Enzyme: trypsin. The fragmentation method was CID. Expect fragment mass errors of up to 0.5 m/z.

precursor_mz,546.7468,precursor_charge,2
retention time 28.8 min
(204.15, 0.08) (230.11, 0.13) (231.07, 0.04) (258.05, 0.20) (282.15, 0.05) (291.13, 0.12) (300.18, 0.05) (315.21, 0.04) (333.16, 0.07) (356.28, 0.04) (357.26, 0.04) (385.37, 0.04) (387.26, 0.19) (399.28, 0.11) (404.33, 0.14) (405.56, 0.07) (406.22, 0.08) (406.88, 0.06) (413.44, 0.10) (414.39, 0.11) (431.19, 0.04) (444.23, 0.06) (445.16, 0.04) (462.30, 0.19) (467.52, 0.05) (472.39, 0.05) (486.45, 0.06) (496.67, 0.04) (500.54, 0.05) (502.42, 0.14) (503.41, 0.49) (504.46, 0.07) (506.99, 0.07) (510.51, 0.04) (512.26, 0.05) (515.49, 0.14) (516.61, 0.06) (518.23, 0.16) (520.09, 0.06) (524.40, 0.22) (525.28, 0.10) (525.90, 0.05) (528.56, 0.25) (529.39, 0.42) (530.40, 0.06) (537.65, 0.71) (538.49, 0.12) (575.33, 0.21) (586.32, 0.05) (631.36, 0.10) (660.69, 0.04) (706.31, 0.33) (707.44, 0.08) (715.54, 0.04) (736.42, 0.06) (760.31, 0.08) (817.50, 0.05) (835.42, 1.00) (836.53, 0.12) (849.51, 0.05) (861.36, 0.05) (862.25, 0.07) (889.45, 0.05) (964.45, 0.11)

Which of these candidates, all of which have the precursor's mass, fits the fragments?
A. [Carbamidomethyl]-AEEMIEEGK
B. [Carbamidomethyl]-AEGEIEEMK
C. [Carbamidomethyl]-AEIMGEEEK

A: [Carbamidomethyl]-AEEMIEEGK. b and y ions matched to peaks: 13 for A, 6 for B and 6 for C.

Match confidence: probable, 85%
Identified fragments: 204.15 is y(2), 230.11 is a(2), 258.05 is b(2), 315.21 is y(3)-H2O, 333.16 is y(3), 387.26 is b(3), 444.23 is y(4)-H2O, 462.30 is y(4), 518.23 is b(4), 537.65 is parent-H2O 2+, 575.33 is y(5), 631.36 is b(5), 706.31 is y(6), 707.44 is y(6) 13C, 760.31 is b(6), 817.50 is y(7)-H2O, 835.42 is y(7), 836.53 is y(7) 13C, 861.36 is a(7), 889.45 is b(7), 964.45 is y(8)